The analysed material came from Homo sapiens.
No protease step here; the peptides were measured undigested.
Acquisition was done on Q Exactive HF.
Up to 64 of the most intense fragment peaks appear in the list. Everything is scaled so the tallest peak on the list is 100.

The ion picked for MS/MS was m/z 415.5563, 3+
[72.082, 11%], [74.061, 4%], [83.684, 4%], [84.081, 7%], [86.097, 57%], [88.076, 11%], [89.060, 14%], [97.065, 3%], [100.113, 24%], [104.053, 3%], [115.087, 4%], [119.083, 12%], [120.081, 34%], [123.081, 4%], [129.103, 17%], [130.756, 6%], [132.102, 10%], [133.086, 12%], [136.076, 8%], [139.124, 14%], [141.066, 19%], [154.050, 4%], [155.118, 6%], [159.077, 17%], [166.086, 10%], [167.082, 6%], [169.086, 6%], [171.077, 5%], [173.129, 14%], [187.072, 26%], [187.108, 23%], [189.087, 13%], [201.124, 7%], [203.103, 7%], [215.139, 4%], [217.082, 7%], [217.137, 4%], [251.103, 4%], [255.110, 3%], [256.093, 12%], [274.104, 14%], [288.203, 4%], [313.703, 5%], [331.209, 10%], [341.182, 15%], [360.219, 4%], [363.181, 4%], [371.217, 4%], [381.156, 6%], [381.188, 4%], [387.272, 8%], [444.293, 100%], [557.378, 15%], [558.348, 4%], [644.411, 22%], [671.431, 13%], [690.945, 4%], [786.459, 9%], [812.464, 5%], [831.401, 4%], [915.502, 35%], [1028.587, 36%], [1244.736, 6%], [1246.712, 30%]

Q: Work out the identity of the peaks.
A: y1 at 132.102, y2 at 288.203, y5 at 671.431, y6 at 786.459, y7 at 915.502, y8 at 1028.587, b2 at 217.082, a2 at 189.087, imm. L/I at 86.097

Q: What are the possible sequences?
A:
1. SELEDNIRRL - 0.99

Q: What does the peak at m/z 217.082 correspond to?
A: That peak, m/z 217.082, is b2: the first 2 residues (SE), charge 1+.